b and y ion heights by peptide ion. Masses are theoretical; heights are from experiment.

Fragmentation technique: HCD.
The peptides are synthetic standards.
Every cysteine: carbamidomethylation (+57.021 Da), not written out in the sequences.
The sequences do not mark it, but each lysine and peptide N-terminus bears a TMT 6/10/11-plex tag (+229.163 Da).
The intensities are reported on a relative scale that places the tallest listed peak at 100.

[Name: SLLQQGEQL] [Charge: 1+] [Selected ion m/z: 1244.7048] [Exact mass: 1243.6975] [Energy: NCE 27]
M/Z,Intensity,label
260.160,2,y2
317.202,14,b1
430.286,37,b2
543.370,74,b3
574.283,8,y5
671.429,100,b4
702.342,11,y6
799.488,92,b5
815.426,6,y7
856.509,29,b6
928.510,4,y8
985.552,80,b7
1113.610,75,b8

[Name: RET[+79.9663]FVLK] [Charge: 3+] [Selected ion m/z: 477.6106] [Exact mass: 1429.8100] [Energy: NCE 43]
M/Z,Intensity,label
193.639,30,b1^2
258.161,16,b2^2
348.668,5,b3^2
376.276,84,y1
386.271,11,b1
489.360,100,y2
515.314,5,b2
588.428,17,y3
735.497,10,y4

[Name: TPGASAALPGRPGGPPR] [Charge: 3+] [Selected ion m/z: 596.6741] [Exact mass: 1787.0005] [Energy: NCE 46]
M/Z,Intensity,label
175.119,82,y1
272.172,8,y2
290.664,4,y6^2
331.218,97,b1
369.224,13,y3
426.246,13,y4
445.751,17,y9^2
483.267,13,y5
485.292,28,b3
502.293,8,y10^2
537.812,4,y11^2
556.329,38,b4
580.320,100,y6
616.847,5,y13^2
643.361,64,b5
652.365,5,y14^2
680.876,11,y15^2
710.399,12,b14^2
714.398,74,b6
729.402,49,y16^2
785.435,51,b7
793.443,4,y8
890.495,24,y9
898.520,14,b8
1003.580,4,y10
1074.617,4,y11

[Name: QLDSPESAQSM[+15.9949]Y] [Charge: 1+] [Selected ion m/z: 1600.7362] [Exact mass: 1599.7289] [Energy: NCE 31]
M/Z,Intensity,label
358.229,22,b1
471.313,18,b2
586.340,100,b3
673.372,47,b4
770.425,4,b5
899.467,37,b6
928.372,10,y8
986.499,34,b7
1015.404,2,y9
1057.536,40,b8
1185.595,44,b9
1272.627,25,b10
1419.662,3,b11

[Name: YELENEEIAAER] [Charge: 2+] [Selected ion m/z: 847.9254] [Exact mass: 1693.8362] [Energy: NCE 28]
M/Z,Intensity,label
175.119,100,y1
375.199,12,y3
393.234,59,b1
446.236,15,y4
522.276,75,b2
559.320,54,y5
635.360,30,b3
688.362,37,y6
764.403,51,b4
817.405,15,y7
878.446,17,b5
931.448,43,y8
1007.488,34,b6
1060.491,44,y9
1136.531,63,b7
1173.575,43,y10
1249.615,32,b8
1302.617,40,y11
1320.652,20,b9
1520.732,29,b11

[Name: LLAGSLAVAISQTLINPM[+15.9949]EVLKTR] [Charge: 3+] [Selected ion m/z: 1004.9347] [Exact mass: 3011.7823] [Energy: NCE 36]
M/Z,Intensity,label
175.119,7,y1
276.167,5,y2
343.254,29,b1
423.292,4,y5^2
456.338,25,b2
527.375,20,b3
584.397,8,b4
609.858,18,y8^2
633.424,6,y3
666.879,14,y9^2
671.429,27,b5
723.421,6,y10^2
746.509,8,y4
784.513,34,b6
845.577,9,y5
855.550,96,b7
938.032,5,y14^2
954.619,71,b8
974.620,11,y6
1025.656,100,b9
1138.740,54,b10
1218.708,34,y8
1225.772,17,b11
1332.751,38,y9
1445.835,14,y10
1454.878,6,b13
1659.967,7,y12
1681.046,4,b15

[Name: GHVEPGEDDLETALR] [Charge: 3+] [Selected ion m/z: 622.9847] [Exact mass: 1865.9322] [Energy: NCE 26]
M/Z,Intensity,label
175.119,3,y1
262.163,3,b3^2
288.203,1,y2
326.684,25,b4^2
359.240,2,y3
375.211,4,b5^2
403.722,2,b6^2
424.251,7,b2
460.288,6,y4
468.243,5,b7^2
523.319,8,b3
525.756,4,b8^2
583.270,12,b9^2
589.330,10,y5
608.296,100,y11^2
639.812,3,b10^2
652.362,53,b4
672.818,2,y12^2
702.414,5,y6
704.333,4,b11^2
817.441,5,y7
932.468,8,y8
1061.511,3,y9
1118.532,5,y10
1215.585,14,y11

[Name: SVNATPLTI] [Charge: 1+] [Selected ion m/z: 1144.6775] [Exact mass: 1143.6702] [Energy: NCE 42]
M/Z,Intensity,label
233.150,5,y2
317.202,67,b1
416.271,36,b2
530.314,100,b3
601.351,36,b4
702.398,8,b5

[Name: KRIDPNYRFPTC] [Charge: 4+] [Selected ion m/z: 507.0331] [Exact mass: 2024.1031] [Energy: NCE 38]
M/Z,Intensity,label
179.048,6,y1
248.515,3,b2^3
324.552,100,b4^3
372.268,2,b2^2
377.149,1,y3
486.324,10,b4^2
501.305,3,b8^3
1054.477,11,y8

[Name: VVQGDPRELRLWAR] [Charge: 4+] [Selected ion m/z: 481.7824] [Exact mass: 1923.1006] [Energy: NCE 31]
M/Z,Intensity,label
329.239,2,b1
399.572,100,y9^3
407.756,6,y6^2
428.307,2,b2
728.414,16,b5

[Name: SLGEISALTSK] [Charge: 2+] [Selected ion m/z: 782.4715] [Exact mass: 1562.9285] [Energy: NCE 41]
M/Z,Intensity,label
317.202,73,b1
376.276,35,y1
430.286,28,b2
463.308,38,y2
487.308,30,b3
564.355,39,y3
616.350,100,b4
677.440,20,y4
729.434,28,b5
748.477,14,y5
816.466,35,b6
835.509,25,y6
887.504,26,b7
948.593,8,y7
1000.588,14,b8
1077.635,2,y8
1101.635,4,b9
1134.657,7,y9
1188.667,1,b10
1247.741,3,y10

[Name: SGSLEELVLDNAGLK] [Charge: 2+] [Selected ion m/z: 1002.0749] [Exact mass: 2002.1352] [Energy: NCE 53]
M/Z,Intensity,label
317.202,44,b1
374.224,45,b2
376.276,32,y1
461.256,100,b3
489.360,5,y2
574.340,40,b4
617.418,4,y4
703.382,64,b5
731.461,1,y5
832.425,46,b6
945.509,8,b7
1044.578,1,b8